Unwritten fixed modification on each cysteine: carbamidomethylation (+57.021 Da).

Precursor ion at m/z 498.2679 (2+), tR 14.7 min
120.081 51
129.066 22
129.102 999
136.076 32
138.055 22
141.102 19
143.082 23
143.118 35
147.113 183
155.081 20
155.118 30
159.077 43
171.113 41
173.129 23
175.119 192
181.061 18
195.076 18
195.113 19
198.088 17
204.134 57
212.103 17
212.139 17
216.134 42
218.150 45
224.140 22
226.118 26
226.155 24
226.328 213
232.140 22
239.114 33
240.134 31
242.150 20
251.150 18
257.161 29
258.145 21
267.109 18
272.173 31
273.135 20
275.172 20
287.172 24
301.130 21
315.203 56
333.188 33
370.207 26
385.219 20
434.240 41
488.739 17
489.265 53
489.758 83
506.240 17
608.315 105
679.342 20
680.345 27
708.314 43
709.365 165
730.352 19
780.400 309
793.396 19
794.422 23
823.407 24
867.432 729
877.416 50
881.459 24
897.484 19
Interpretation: KSATQFTGR
Confidence in the match: 0.99
Modified residues: none
Formula: C42H70N14O14
Calculated monoisotopic mass: 994.5196 Da
Precursor mass error: +1.7 ppm
Bond coverage: 7 of 8
Observed mass: 994.521 Da
Order not fixed by the main ion series: Q5-F6
Interpreted peaks: 120.08: imm F; 159.08: internal SA; 175.12: y1; 216.13: b2; 232.14: y2; 287.17: b3; 333.19: y3; 370.21: b4-H2O; 489.27: prec-H2O++; 489.76: prec-NH3++; 608.32: y5; 709.37: y6; 780.40: y7; 867.43: y8

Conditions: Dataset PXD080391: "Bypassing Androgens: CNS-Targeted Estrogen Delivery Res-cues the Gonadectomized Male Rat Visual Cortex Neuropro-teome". Sample origin: Rattus norvegicus. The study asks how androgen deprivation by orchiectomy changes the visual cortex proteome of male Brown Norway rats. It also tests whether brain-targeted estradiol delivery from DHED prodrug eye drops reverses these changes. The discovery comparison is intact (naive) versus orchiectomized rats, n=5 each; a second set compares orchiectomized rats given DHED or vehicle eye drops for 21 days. Sample conditions: strain: Brown Norway; material: visual cortex; treatment: orchiectomy. Peptides were produced with trypsin as the protease. Spectra were acquired on Orbitrap Exploris 480.